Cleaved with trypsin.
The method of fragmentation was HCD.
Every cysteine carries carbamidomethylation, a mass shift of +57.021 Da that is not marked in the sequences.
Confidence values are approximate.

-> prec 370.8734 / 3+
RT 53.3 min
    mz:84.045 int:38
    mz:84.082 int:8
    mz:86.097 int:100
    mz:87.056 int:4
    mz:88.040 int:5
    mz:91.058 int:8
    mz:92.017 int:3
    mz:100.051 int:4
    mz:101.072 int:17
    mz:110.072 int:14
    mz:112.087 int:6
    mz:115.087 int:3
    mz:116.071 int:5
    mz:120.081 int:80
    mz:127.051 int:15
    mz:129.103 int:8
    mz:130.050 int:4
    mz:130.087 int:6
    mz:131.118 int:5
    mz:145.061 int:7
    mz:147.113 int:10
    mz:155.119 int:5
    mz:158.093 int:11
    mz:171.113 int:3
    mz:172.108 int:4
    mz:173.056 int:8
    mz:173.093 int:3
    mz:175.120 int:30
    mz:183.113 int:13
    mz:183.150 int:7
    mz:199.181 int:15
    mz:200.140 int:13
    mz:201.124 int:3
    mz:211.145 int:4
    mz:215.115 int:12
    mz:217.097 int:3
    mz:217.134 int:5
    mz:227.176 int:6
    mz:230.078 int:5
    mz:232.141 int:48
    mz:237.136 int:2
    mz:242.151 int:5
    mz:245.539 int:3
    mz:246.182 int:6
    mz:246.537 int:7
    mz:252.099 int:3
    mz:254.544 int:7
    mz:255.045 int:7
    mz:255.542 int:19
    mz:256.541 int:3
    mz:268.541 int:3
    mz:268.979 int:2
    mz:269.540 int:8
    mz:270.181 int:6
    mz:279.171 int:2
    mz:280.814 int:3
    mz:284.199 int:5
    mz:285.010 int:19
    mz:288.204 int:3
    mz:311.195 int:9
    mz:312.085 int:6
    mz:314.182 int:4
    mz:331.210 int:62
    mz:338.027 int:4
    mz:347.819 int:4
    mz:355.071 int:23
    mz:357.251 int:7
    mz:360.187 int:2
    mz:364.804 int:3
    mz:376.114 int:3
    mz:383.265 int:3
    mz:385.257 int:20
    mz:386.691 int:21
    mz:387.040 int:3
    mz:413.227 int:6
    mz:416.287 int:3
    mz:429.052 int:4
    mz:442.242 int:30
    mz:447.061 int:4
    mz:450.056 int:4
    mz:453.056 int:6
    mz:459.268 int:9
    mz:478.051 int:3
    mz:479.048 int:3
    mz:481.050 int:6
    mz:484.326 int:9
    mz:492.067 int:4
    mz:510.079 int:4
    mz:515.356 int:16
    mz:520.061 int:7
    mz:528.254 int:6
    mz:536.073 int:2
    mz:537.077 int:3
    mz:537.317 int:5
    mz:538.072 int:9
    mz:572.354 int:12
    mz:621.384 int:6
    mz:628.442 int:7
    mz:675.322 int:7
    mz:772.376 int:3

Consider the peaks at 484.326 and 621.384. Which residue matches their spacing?
The gap is 137.058, which matches histidine (H), residue mass 137.059.

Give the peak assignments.
- 175.12: y1
- 288.20: y2
- 385.26: y3
- 484.33: y4
- 621.38: y5
- 311.20: y5++
- 158.09: y1-NH3
- 86.10: imm L/I
- 87.06: imm N
- 88.04: imm D
- 110.07: imm H
- 112.09: imm R-NH3
- 120.08: imm F

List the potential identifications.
{"FNDIHVPIR": "very strong"}

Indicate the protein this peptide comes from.
Sister chromatid cohesion protein PDS5 homolog B (PDS5B, Q9NTI5), residues 322 to 330.

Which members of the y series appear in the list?
y1, y2, y3, y4 and y5.

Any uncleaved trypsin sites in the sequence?
None were missed.